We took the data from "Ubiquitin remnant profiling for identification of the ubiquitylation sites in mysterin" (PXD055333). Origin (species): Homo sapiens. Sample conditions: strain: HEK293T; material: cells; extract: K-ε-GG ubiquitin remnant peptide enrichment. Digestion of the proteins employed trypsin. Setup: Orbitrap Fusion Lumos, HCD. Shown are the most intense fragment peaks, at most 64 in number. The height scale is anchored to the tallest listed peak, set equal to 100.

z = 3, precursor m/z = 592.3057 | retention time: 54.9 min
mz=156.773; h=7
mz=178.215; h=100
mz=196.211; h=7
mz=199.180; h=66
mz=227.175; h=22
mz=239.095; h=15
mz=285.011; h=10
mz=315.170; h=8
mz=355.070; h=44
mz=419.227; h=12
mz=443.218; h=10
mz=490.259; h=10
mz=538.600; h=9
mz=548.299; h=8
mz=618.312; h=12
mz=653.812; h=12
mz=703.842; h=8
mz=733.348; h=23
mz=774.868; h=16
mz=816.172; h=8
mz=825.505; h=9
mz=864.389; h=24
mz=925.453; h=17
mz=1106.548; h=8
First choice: IILEAEK[+114.0429]MDGAASQGK
Match confidence: probable
Calculated monoisotopic mass: 1773.8931 Da | Error: +1.2 ppm | Share of listed intensity explained: 44% | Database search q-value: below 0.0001 | Source protein: GTP-binding protein Rheb (RHEB, Q15382) | Taxon: Homo sapiens | Order not shown by the fragments: L3-E4, A5-K7, G10-A11, S13-K16
Fragment matches:
419.227 → y4
490.259 → y5 +A
618.312 → y7 +GA
733.348 → y8 +D
864.389 → y9 +M
653.812 → y12^2 +AEK[+114.0429]
774.868 → y14^2 +LE
227.175 → b2 +II
315.170 → y3-NH3
199.180 → a2